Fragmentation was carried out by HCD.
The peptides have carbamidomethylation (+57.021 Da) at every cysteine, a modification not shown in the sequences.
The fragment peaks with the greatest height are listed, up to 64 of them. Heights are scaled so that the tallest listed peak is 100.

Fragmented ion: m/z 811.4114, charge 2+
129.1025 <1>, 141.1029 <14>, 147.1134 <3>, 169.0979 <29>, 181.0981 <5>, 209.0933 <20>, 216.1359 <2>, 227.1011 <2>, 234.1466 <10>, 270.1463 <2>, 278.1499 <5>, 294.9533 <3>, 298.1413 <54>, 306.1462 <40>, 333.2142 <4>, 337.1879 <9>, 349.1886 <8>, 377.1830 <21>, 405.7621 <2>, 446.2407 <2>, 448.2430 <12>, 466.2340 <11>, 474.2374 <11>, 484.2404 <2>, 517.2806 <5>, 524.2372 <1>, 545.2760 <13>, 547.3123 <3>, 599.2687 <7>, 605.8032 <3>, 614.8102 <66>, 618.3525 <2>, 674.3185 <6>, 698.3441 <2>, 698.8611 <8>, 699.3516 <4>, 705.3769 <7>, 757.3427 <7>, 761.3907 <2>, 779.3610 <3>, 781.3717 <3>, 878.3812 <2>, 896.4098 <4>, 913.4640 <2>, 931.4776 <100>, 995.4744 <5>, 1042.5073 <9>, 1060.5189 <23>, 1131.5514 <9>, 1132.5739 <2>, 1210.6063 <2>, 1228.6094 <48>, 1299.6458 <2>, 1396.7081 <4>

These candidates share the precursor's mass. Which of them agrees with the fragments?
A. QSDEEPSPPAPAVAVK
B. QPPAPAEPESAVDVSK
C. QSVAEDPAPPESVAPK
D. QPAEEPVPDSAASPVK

Answer: B

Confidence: very strong
Annotated peaks: {"y9": 931.48, "y12++": 614.81, "internal PAE": 298.14, "y12": 1228.61, "b3-NH3": 306.15, "internal PA": 169.10, "y10": 1060.52, "b4-NH3": 377.18, "b2-NH3": 209.09, "internal PA-CO": 141.10, "b6-NH3": 545.28, "y4": 448.24, "internal PAPAE": 466.23, "b5-NH3": 474.24, "y2": 234.15, "y11": 1131.55, "internal PAPA": 337.19, "y10-H2O": 1042.51, "y14++": 698.86, "internal PESAVD": 599.27, "y7": 705.38, "b7-NH3": 674.32, "y3": 333.21, "y14": 1396.71, "y12-H2O++": 605.80, "y5": 547.31, "y1": 147.11, "y6": 618.35, "y13": 1299.65, "internal PESAV": 484.24, "y12-H2O": 1210.61, "y2-H2O": 216.14, "y9-H2O": 913.46, "internal PAEPE": 524.24, "y1-H2O": 129.10}